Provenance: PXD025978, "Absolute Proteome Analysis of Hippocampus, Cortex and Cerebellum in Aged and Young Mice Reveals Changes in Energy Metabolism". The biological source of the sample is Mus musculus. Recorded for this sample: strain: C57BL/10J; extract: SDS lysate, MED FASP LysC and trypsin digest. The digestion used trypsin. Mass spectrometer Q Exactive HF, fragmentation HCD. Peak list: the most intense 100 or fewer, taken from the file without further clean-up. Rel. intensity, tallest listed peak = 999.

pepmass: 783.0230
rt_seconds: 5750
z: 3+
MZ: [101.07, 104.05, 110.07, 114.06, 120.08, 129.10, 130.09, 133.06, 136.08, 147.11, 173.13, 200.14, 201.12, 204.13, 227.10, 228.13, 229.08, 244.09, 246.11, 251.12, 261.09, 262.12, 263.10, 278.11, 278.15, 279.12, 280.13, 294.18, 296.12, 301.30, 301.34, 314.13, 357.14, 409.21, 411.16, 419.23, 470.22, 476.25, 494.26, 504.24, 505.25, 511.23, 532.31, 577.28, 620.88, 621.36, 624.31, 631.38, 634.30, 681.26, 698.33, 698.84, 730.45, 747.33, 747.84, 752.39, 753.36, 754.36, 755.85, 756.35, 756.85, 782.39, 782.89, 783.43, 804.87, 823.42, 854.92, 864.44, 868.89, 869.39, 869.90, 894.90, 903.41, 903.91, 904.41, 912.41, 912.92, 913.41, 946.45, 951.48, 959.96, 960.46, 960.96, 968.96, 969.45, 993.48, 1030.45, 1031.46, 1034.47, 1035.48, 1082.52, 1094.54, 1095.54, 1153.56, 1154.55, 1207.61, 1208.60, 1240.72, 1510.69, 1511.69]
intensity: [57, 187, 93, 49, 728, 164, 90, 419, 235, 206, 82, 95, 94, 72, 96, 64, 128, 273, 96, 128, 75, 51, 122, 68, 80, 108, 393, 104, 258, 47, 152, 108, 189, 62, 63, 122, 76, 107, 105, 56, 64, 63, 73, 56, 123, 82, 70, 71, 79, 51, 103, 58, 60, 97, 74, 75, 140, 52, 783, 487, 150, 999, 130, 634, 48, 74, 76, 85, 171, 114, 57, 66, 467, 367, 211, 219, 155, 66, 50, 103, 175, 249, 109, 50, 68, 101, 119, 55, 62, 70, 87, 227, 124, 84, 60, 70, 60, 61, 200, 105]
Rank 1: DVLRHMAQMANQDPESIMFN
Reliability: 99%
Next best: none in contention
Elemental formula: C98H155N29O32S3 | Precursor mass error: -3.5 ppm | Bonds covered: 13 of 19 | Taxon: Mus musculus | Observed mass: 2346.047 Da | Order not shown by the fragments: D1-M6, P14-E15
Annotated peaks:
y1 133.06
y2 280.13
y3 411.16
b6 752.39
b7 823.42
b8 951.48
b8 2+ 476.25
b9 1082.52
b10 1153.56
b10 2+ 577.28
b11 2+ 634.30
b12 2+ 698.33
b13 1510.69
b13 2+ 755.85
b15 2+ 868.89
b16 2+ 912.41
b17 2+ 968.96
b18 2+ 1034.47
y2-H2O 262.12
y2-NH3 263.10
b13-NH3 2+ 747.33
b16-H2O 2+ 903.41
b17-H2O 2+ 959.96
int(SI-CO) 173.13
int(SI) 201.12
int(PE) 227.10
int(QD) 244.09
int(MF-CO) 251.12
int(MF) 279.12
int(PES-H2O) 296.12
int(PES) 314.13
imm(Q) 101.07
imm(M) 104.05
imm(H) 110.07
imm(F) 120.08
b12 2+ isotope 698.84
b13-NH3 2+ isotope 747.84
b13 2+ isotope 756.35
b13 2+ 2nd isotope 756.85
b15 2+ isotope 869.39
b15 2+ 2nd isotope 869.90
b16-H2O 2+ isotope 903.91
b16-H2O 2+ 2nd isotope 904.41
b16 2+ isotope 912.92
b16 2+ 2nd isotope 913.41
b17-H2O 2+ isotope 960.46
b17-H2O 2+ 2nd isotope 960.96
b17 2+ isotope 969.45
b10 isotope 1154.55
b13 isotope 1511.69